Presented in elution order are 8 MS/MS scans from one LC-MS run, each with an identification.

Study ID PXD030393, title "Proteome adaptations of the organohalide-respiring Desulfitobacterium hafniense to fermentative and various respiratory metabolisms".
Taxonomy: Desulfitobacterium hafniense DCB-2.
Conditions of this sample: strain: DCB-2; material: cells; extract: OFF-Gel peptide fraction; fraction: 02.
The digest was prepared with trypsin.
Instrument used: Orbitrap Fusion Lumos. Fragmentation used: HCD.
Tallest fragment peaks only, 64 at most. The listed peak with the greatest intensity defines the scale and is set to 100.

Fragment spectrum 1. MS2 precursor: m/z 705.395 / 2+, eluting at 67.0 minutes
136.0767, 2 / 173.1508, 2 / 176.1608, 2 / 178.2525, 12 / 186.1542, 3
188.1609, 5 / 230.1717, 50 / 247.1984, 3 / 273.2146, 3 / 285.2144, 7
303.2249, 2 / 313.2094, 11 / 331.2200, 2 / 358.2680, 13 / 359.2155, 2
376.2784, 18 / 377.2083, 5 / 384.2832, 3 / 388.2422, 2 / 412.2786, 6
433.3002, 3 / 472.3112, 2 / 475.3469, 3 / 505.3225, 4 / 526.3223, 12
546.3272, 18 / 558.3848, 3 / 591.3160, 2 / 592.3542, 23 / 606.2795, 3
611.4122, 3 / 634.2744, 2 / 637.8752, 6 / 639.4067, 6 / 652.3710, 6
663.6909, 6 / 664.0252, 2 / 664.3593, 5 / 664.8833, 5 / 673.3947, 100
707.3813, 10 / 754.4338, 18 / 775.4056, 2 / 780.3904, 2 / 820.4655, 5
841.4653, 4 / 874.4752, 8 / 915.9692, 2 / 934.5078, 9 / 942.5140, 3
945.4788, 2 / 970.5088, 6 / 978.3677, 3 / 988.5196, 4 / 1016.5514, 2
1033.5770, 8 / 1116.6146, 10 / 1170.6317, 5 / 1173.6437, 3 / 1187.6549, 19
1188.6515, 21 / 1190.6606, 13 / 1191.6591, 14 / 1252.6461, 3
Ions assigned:
y1 +K[+229.1629] 376.2784
y2 +E 505.3225
y3 +S 592.3542
y4 +D 707.3813
y5 +I 820.4655
y6 +N 934.5078
y7 +V 1033.5770
b1 +[+229.1629]-M[+15.9949] 377.2083
y1-H2O 358.2680
y7-NH3 1016.5514
b2-CH4SO 412.2786
b3-CH4SO 526.3223
b4-CH4SO 639.4067
b5-CH4SO 754.4338
b6-CH4SO 841.4653
b7-CH4SO 970.5088
parent-CH4SO++ 673.3947
tag ion 230.1717
Best match: [+229.1629]-M[+15.9949]VNIDSEK[+229.1629]
Confidence: 99%
Modified residues: a TMT 6/10/11-plex tag on the N-terminus, oxidation on M1 and a TMT 6/10/11-plex tag on K8
Backbone bonds with an ion: 7 of 7
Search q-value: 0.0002
Protein's organism: Desulfitobacterium hafniense
Order not shown by the fragments: none

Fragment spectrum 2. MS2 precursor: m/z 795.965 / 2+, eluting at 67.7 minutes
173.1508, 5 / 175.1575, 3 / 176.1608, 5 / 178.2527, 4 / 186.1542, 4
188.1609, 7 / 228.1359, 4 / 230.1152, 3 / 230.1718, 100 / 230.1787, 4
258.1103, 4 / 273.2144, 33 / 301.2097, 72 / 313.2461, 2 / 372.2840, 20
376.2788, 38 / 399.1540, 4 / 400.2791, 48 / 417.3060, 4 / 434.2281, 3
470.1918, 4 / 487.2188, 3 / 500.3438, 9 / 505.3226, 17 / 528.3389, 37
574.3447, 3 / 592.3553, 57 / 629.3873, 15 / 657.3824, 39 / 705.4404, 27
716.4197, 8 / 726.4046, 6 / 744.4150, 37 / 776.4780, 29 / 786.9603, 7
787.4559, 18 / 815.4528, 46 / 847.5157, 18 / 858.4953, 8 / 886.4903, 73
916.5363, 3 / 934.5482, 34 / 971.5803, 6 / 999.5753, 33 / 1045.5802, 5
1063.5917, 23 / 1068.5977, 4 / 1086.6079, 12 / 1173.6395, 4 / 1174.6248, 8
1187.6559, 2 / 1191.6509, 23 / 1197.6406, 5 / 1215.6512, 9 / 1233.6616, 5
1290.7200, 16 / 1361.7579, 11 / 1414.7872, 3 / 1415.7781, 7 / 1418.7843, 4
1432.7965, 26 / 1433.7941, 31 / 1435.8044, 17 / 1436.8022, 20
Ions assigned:
y1 +K[+229.1629] 376.2788
y2 +E 505.3226
y3 +S 592.3553
y4 +I 705.4404
y5 +A 776.4780
y6 +A 847.5157
y7 +S 934.5482
y8 +E 1063.5917
y9 +Q 1191.6509
y10 +V 1290.7200
b1 +[+229.1629]-A 301.2097
b2 +V 400.2791
b3 +Q 528.3389
b4 +E 657.3824
b5 +S 744.4150
b6 +A 815.4528
b7 +A 886.4903
b8 +I 999.5753
b9 +S 1086.6079
b10 +E 1215.6512
y3-H2O 574.3447
y7-H2O 916.5363
y8-H2O 1045.5802
y9-H2O 1173.6395
y9-NH3 1174.6248
b5-H2O 726.4046
b9-H2O 1068.5977
b10-H2O 1197.6406
a1 273.2144
a2 372.2840
a3 500.3438
a4 629.3873
a5 716.4197
a7 858.4953
a8 971.5803
a10 1187.6559
parent-H2O++ 786.9603
parent-NH3++ 787.4559
internal VQ 228.1359
internal SAA 230.1152
internal QE 258.1103
tag ion 230.1718
Best match: [+229.1629]-AVQESAAISEK[+229.1629]
Confidence: 99%
Modified residues: a TMT 6/10/11-plex tag on the N-terminus and a TMT 6/10/11-plex tag on K11
Backbone bonds with an ion: 10 of 10
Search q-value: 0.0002
Protein's organism: Desulfitobacterium hafniense
Order not shown by the fragments: none

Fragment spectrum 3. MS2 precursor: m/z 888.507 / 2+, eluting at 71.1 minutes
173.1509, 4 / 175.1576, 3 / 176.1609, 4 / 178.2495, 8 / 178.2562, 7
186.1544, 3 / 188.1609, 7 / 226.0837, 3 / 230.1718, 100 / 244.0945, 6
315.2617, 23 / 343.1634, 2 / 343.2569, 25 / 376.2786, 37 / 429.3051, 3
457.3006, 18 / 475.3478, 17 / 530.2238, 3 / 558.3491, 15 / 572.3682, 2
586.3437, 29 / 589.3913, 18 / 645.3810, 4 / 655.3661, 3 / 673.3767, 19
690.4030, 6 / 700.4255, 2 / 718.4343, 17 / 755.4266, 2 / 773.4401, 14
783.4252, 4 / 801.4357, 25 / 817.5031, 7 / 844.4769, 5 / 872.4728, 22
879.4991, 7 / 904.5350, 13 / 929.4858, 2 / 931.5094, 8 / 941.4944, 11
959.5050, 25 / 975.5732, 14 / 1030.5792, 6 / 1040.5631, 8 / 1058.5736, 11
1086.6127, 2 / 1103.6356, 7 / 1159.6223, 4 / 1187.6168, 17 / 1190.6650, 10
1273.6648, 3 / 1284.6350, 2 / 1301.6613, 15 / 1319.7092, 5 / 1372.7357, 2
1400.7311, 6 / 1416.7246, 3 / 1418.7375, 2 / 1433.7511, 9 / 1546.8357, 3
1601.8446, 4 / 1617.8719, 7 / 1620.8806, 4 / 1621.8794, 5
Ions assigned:
y1 +K[+229.1629] 376.2786
y2 +V 475.3478
y3 +N 589.3913
y4 +E 718.4343
y5 +V 817.5031
y6 +S 904.5350
y7 +A 975.5732
y8 +Q 1103.6356
y9 +S 1190.6650
y10 +E 1319.7092
y11 +N 1433.7511
b1 +[+229.1629]-I 343.2569
b2 +N 457.3006
b3 +E 586.3437
b4 +S 673.3767
b5 +Q 801.4357
b6 +A 872.4728
b7 +S 959.5050
b8 +V 1058.5736
b9 +E 1187.6168
b10 +N 1301.6613
b11 +V 1400.7311
y3-NH3 572.3682
y4-H2O 700.4255
y8-NH3 1086.6127
y11-NH3 1416.7246
b4-H2O 655.3661
b5-H2O 783.4252
b7-H2O 941.4944
b8-H2O 1040.5631
b10-NH3 1284.6350
a1 315.2617
a2 429.3051
a3 558.3491
a4 645.3810
a5 773.4401
a6 844.4769
a7 931.5094
a8 1030.5792
a9 1159.6223
a10 1273.6648
a11 1372.7357
parent-H2O++ 879.4991
internal NE-H2O 226.0837
internal NE 244.0945
internal VEN 343.1634
tag ion 230.1718
Best match: [+229.1629]-INESQASVENVK[+229.1629]
Confidence: 99%
Modified residues: a TMT 6/10/11-plex tag on the N-terminus and a TMT 6/10/11-plex tag on K12
Backbone bonds with an ion: 11 of 11
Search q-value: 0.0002
Protein's organism: Desulfitobacterium hafniense
Order not shown by the fragments: none

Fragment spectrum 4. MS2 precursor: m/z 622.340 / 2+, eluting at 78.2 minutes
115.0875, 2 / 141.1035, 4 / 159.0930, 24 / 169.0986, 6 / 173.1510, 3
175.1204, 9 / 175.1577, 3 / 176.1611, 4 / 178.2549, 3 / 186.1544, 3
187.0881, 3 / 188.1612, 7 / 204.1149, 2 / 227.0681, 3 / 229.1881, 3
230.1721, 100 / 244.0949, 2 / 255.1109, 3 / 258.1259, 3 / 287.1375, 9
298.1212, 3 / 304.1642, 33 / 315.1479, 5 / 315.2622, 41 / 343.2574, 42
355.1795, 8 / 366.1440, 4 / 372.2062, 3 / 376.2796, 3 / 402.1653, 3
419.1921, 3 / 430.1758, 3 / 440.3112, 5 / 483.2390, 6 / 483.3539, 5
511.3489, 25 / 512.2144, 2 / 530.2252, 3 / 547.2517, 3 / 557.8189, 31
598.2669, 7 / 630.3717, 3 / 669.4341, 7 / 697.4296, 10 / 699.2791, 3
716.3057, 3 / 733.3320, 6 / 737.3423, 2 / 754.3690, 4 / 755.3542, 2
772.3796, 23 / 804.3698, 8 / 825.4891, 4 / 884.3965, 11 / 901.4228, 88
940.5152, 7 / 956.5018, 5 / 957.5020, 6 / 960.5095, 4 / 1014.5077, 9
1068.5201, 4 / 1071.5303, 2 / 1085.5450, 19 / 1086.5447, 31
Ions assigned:
y2 +RE 304.1642
y3 +D 419.1921
y4 +Q 547.2517
y5 +W 733.3320
y6 +A 804.3698
y7 +P 901.4228
b1 +[+229.1629]-L 343.2574
b2 +P 440.3112
b3 +A 511.3489
b4 +W 697.4296
b5 +Q 825.4891
b6 +D 940.5152
y2-NH3 287.1375
y3-NH3 402.1653
y4-NH3 530.2252
y5-NH3 716.3057
y7-NH3 884.3965
a1 315.2622
a3 483.3539
a4 669.4341
internal PA-CO 141.1035
internal PA 169.0986
internal QD 244.0949
internal AW 258.1259
internal WQ 315.1479
internal PAW 355.1795
internal WQD 430.1758
internal PAWQ 483.2390
internal PAWQD 598.2669
internal PAWQDR 754.3690
immonium W 159.0930
tag ion 230.1721
Best match: [+229.1629]-LPAWQDRE
Confidence: 99%
Modified residues: a TMT 6/10/11-plex tag on the N-terminus
Backbone bonds with an ion: 6 of 7
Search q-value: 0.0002
Protein's organism: Desulfitobacterium hafniense
Order not shown by the fragments: R7-E8

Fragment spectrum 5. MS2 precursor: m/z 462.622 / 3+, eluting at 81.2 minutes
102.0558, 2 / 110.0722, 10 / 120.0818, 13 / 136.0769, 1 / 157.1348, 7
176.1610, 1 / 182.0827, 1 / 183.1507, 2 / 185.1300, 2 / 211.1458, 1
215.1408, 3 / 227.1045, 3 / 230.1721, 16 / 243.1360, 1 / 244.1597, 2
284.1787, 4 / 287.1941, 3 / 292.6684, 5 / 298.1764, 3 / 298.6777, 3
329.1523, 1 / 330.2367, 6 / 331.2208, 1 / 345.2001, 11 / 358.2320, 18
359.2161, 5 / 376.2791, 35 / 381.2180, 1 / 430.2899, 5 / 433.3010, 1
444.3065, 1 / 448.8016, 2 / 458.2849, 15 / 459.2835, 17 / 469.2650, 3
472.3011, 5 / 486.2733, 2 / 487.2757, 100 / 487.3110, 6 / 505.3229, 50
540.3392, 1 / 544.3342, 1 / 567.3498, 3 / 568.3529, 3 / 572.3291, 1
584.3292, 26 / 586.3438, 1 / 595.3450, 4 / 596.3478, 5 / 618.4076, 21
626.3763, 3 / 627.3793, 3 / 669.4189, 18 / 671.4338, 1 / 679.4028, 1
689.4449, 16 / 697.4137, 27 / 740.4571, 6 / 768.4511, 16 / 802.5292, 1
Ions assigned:
y1 +K[+229.1629] 376.2791
y2 +E 505.3229
y3 +L 618.4076
y4 +A 689.4449
y5 +L 802.5292
b1 +[+229.1629]-G 287.1941
b2 +A 358.2320
b3 +E 487.2757
b4 +P 584.3292
b5 +L 697.4137
b6 +A 768.4511
y2-H2O 487.3110
y2-H2O++ 244.1597
y4-H2O 671.4338
b3-H2O 469.2650
b5-H2O 679.4028
a2 330.2367
a3 459.2835
a5 669.4189
a6 740.4571
internal LA-CO 157.1348
internal PL-CO 183.1507
internal LA 185.1300
internal PL 211.1458
internal LE-CO 215.1408
internal EP 227.1045
internal LE 243.1360
immonium E 102.0558
tag ion 230.1721
Best match: [+229.1629]-GAEPLALEK[+229.1629]
Confidence: 99%
Modified residues: a TMT 6/10/11-plex tag on the N-terminus and a TMT 6/10/11-plex tag on K9
Backbone bonds with an ion: 8 of 8
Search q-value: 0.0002
Protein's organism: Desulfitobacterium hafniense
Order not shown by the fragments: none

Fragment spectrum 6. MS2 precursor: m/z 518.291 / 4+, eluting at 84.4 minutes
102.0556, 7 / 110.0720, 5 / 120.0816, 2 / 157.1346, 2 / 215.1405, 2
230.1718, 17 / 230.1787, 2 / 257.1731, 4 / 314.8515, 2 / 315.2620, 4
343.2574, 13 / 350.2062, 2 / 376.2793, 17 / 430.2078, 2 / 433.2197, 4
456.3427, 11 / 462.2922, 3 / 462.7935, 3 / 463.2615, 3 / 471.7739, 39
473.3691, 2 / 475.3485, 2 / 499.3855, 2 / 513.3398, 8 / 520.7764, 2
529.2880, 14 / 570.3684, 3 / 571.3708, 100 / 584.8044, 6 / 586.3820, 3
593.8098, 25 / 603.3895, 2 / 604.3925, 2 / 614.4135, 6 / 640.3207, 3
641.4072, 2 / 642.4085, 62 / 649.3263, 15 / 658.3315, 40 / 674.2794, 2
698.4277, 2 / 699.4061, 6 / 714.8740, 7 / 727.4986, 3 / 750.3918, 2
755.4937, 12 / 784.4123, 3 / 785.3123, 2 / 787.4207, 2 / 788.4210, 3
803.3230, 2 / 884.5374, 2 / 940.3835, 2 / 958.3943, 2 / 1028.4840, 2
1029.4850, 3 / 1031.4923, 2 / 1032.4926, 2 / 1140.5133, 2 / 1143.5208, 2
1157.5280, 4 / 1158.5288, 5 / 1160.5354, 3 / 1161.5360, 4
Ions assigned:
y1 +K[+229.1629] 376.2793
y2 +H 513.3398
y2++ 257.1731
y4 +GE 699.4061
y4++ 350.2062
y6++ +SR 471.7739
y6+++ 314.8515
y7++ +D 529.2880
y8++ +E 593.8098
y9++ +E 658.3315
y11++ +AL 750.3918
b1 +[+229.1629]-L 343.2574
b2 +L 456.3427
b3 +D 571.3708
b4 +A 642.4085
b5 +L 755.4937
b6 +E 884.5374
y6-NH3++ 463.2615
y7-NH3++ 520.7764
y8-H2O++ 584.8044
y9-H2O++ 649.3263
a1 315.2620
a4 614.4135
a5 727.4986
internal SRGE 430.2078
immonium E 102.0556
immonium H 110.0720
tag ion 230.1718
Best match: [+229.1629]-LLDALEEDSRGEHK[+229.1629]
Confidence: 99%
Modified residues: a TMT 6/10/11-plex tag on the N-terminus and a TMT 6/10/11-plex tag on K14
Backbone bonds with an ion: 11 of 13
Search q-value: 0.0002
Protein's organism: Desulfitobacterium hafniense
Order not shown by the fragments: S9-R10, G11-E12

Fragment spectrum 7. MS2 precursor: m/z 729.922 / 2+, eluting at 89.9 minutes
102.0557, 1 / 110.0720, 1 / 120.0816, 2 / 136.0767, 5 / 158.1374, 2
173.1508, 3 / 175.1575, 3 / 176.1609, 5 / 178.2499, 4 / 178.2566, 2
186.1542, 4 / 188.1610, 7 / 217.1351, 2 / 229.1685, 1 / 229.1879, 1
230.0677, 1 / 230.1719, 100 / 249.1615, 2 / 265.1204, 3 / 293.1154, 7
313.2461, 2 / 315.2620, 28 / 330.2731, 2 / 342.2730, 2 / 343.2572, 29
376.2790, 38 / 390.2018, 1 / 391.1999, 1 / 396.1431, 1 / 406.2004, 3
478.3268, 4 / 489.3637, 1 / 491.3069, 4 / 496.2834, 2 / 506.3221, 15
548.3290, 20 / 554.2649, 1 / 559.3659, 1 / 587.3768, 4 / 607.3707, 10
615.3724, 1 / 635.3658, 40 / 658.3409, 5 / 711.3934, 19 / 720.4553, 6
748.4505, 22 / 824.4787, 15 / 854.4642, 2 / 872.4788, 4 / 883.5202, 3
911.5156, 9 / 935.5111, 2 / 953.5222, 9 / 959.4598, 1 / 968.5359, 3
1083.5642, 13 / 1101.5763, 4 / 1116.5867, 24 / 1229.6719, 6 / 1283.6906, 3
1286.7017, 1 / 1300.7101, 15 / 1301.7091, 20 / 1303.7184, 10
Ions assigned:
y1 +K[+229.1629] 376.2790
y2 +D 491.3069
y3 +G 548.3290
y4 +Y 711.3934
y5 +L 824.4787
y6 +E 953.5222
y7 +Y 1116.5867
b1 +[+229.1629]-I 343.2572
b2 +Y 506.3221
b3 +E 635.3658
b4 +L 748.4505
b5 +Y 911.5156
b6 +G 968.5359
b7 +D 1083.5642
y6-H2O 935.5111
a1 315.2620
a2 478.3268
a3 607.3707
a4 720.4553
a5 883.5202
internal YE-CO 265.1204
internal YE 293.1154
internal YEL 406.2004
immonium E 102.0557
immonium Y 136.0767
tag ion 230.1719
Best match: [+229.1629]-IYELYGDK[+229.1629]
Confidence: 99%
Modified residues: a TMT 6/10/11-plex tag on the N-terminus and a TMT 6/10/11-plex tag on K8
Backbone bonds with an ion: 7 of 7
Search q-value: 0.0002
Protein's organism: Desulfitobacterium hafniense
Order not shown by the fragments: none

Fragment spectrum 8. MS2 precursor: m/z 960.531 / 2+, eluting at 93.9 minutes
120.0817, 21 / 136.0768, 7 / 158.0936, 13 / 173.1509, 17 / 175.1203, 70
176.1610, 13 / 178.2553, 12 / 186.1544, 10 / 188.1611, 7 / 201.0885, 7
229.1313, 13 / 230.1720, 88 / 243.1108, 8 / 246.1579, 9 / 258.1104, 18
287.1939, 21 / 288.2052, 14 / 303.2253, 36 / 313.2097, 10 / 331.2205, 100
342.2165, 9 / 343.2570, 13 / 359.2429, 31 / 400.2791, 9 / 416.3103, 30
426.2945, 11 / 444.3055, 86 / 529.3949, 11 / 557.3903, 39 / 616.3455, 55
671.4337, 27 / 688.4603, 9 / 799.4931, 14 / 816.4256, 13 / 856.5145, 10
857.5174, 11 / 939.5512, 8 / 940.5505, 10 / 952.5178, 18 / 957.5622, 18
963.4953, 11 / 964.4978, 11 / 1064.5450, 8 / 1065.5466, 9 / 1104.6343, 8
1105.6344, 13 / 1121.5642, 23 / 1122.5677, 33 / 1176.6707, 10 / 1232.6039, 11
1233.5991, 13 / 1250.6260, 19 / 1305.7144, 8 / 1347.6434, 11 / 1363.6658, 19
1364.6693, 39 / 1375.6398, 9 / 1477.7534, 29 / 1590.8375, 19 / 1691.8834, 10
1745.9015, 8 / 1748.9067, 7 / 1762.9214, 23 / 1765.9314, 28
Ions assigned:
y1 +R 175.1203
y2 +A 246.1579
y3 +L 359.2429
y6 +GAE 616.3455
y8 +AE 816.4256
y9 +F 963.4953
y10 +T 1064.5450
y11 +G 1121.5642
y13 +NQ 1363.6658
b1 +[+229.1629]-T 331.2205
b2 +L 444.3055
b3 +L 557.3903
b4 +N 671.4337
b5 +Q 799.4931
b6 +G 856.5145
b7 +T 957.5622
b8 +F 1104.6343
y1-NH3 158.0936
y2-NH3 229.1313
y3-NH3 342.2165
y12-NH3 1232.6039
b2-H2O 426.2945
b7-H2O 939.5512
a1 303.2253
a2 416.3103
a3 529.3949
internal AE 201.0885
internal NQ 243.1108
internal AEG 258.1104
immonium F 120.0817
tag ion 230.1720
b6 isotope 857.5174
y9 isotope 964.4978
y10 isotope 1065.5466
y12-NH3 isotope 1233.5991
Best match: [+229.1629]-TLLNQGTFAEGAELAR
Confidence: 99%
Modified residues: a TMT 6/10/11-plex tag on the N-terminus
Backbone bonds with an ion: 12 of 15
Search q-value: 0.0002
Protein's organism: Desulfitobacterium hafniense
Order not shown by the fragments: A9-E10, G11-E13